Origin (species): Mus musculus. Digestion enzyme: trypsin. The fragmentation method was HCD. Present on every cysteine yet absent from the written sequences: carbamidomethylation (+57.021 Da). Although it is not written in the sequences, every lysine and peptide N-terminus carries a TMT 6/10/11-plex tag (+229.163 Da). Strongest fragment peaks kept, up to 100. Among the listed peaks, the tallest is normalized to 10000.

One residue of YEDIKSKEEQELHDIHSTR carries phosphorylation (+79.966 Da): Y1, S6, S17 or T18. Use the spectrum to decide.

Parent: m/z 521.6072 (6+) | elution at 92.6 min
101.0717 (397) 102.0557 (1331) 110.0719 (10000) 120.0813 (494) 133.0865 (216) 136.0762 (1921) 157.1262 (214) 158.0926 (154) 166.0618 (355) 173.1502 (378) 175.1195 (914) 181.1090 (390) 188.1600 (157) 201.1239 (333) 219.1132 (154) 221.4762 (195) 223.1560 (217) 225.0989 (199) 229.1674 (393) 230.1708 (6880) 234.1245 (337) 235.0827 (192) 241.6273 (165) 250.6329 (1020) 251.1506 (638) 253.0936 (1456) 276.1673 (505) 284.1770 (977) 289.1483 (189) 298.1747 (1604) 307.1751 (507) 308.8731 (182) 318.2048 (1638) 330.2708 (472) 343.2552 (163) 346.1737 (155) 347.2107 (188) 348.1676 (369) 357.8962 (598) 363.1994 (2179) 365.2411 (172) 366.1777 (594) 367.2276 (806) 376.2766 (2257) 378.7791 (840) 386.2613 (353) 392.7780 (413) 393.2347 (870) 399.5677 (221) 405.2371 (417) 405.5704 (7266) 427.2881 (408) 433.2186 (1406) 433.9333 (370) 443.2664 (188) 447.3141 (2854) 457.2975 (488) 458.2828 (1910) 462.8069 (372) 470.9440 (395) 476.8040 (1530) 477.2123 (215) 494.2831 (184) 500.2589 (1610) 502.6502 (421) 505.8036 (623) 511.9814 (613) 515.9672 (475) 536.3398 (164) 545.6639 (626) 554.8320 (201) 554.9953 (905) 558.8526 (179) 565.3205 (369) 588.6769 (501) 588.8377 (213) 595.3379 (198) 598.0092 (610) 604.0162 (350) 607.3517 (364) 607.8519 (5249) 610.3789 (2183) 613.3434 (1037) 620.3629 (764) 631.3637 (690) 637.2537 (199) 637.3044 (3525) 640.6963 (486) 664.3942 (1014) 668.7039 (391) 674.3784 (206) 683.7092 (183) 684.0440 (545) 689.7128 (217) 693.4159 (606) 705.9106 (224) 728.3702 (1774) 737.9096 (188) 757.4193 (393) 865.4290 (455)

Agreement with b1 at 393.2347 and b3 at 637.3044 is found for S6 but not for Y1. Looking at y3 at 363.1994, y4 at 500.2589 and y6 at 728.3702, the match is with S6, not with S17. Placement on S6 fits y3 at 363.1994, y4 at 500.2589 and y6 at 728.3702; placement on T18 does not. The peptide is YEDIKS(ph)KEEQELHDIHSTR, with the modification on S6.

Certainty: 0.99
Annotation:
imm(H) 110.0719
tag ion 230.1708
b3 637.3044
y3 363.1994
imm(Y) 136.0762
y6 728.3702
y4 500.2589
y7^2+ 433.2186
imm(E) 102.0557
y5 613.3434
y4^2+ 250.6329
y1 175.1195
b1 393.2347
LHD internal 366.1777
y5^2+ 307.1751
y2 276.1673
y7 865.4290
imm(Q) 101.0717
b6-98^2+ 588.8377
y5-18 595.3379
y7^3+ 289.1483
a2 494.2831
a1 365.2411
y4-18^2+ 241.6273
y3-17 346.1737
y1-17 158.0926